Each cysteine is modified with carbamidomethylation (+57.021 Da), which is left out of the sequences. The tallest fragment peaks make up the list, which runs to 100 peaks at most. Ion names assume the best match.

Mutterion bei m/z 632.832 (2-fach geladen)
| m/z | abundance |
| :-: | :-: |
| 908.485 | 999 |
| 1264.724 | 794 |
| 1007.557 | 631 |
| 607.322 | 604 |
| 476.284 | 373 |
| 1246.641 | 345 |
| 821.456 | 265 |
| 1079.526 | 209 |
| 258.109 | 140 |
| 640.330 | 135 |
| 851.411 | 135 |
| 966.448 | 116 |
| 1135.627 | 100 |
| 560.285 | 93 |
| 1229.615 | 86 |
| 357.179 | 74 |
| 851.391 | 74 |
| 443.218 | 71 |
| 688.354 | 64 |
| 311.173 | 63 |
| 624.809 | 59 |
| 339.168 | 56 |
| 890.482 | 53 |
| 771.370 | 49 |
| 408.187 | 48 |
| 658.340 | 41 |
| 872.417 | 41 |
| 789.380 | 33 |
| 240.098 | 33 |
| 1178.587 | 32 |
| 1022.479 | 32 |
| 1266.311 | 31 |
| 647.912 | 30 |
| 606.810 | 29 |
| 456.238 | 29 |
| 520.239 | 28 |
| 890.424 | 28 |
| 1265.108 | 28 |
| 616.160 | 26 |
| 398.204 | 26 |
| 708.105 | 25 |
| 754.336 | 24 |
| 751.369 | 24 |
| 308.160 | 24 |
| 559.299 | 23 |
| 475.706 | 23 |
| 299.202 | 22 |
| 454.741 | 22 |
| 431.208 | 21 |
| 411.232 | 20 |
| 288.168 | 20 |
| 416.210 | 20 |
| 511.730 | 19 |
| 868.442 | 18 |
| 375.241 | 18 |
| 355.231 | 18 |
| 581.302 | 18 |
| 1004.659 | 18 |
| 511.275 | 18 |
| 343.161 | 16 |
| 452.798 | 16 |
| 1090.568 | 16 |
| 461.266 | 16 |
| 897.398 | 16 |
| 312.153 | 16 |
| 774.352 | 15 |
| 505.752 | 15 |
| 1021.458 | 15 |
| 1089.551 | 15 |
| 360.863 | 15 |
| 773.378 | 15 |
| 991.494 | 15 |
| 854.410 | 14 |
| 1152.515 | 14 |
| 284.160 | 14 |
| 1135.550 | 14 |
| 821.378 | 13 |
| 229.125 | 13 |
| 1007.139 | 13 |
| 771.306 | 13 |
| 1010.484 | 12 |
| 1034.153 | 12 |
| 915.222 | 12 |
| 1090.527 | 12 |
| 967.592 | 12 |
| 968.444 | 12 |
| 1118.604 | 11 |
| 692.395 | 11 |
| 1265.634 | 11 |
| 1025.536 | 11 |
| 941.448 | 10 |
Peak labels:
- 375.241: y3
- 476.284: y4
- 607.322: y5
- 821.456: y6
- 411.232: y6 2+
- 908.485: y7
- 454.741: y7 2+
- 1007.557: y8
- 1135.627: y9
- 258.109: b2
- 357.179: b3
- 658.340: b5
- 789.380: b6
- 890.424: b7
- 1090.527: b9
- 890.482: y7-H2O
- 1118.604: y9-NH3
- 559.299: y9-H2O 2+
- 240.098: b2-H2O
- 339.168: b3-H2O
- 640.330: b5-H2O
- 771.370: b6-H2O
- 872.417: b7-H2O
What it could be:
1. EQVSK(+86.04)MTSIR, probability 90%
Modifications: hydroxyisobutyrylation on K5 | Formula: C52H93N15O19S | Calculated monoisotopic mass: 1263.6493 Da | Bond coverage: 8 of 9 | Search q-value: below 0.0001 | Protein: Nucleoprotein TPR (Tpr, F6ZDS4) | Protein's organism: Mus musculus

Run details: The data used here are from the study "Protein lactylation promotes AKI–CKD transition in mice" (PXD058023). Sample: Mus musculus. Sample details: material: kidney. The protease here was trypsin. Recorded on timsTOF Pro. Multiply charged fragments may be listed at their singly charged m/z, since the data were charge-deconvoluted.